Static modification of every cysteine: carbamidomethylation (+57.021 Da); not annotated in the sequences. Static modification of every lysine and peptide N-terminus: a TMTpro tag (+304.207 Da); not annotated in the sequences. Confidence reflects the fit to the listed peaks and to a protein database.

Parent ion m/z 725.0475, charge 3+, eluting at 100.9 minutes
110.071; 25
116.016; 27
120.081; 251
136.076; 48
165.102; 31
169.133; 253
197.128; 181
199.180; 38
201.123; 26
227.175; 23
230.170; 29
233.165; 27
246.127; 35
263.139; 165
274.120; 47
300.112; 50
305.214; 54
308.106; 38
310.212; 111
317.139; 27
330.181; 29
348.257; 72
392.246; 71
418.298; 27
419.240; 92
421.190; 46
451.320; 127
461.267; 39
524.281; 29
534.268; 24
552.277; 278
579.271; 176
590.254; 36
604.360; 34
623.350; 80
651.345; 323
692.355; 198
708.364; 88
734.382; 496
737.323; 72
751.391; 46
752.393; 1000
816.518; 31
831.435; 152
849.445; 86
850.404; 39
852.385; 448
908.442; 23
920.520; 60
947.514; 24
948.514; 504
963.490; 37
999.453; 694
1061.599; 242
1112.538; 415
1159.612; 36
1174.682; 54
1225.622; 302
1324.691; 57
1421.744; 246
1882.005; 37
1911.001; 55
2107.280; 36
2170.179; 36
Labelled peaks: {"120.081": "imm(F)", "169.133": "int. PV-CO", "197.128": "int. PV", "199.180": "int. LL-CO", "201.123": "int. VT", "227.175": "int. LL", "246.127": "int. CL-CO", "263.139": "y2", "274.120": "int. CL", "305.214": "intact tag", "308.106": "int. FC", "310.212": "int. PVL", "317.139": "int. CR", "392.246": "b1", "419.240": "y3", "421.190": "int. LFC", "524.281": "a2", "534.268": "b2-H2O", "552.277": "b2", "579.271": "y4", "590.254": "int. CLCR", "623.350": "a3", "651.345": "b3", "692.355": "y5", "734.382": "b4-H2O", "752.393": "b4", "831.435": "b5-H2O", "849.445": "b5", "852.385": "y6", "920.520": "a6", "948.514": "b6", "999.453": "y7", "1061.599": "b7", "1112.538": "y8", "1174.682": "b8", "1225.622": "y9", "1324.691": "y10", "1421.744": "y11", "1911.001": "b13"}
Best hit: SCVTPVLLFCLCRPF
Conf.: 99%
Molecular formula: C92[13C]7H158N22[15N]2O24S3
Calculated monoisotopic mass: 2172.1219 Da
Mass error: -0.5 ppm
Intensity explained: 87%
Protein match: Prosaposin receptor GPR37 (Gpr37, Q9QYC6)
Residues whose order the peaks leave open: P14-F15

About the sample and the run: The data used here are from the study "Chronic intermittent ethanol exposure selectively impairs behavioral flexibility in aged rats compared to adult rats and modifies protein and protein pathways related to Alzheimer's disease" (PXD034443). The sample comes from Rattus norvegicus. Sample conditions: material: hippocampus; time: aged (70 weeks old at start); tmt mix: ethanol gavage and water gavage rats; fraction: 2. Proteolysis: trypsin. Instrument for these spectra: Q Exactive HF.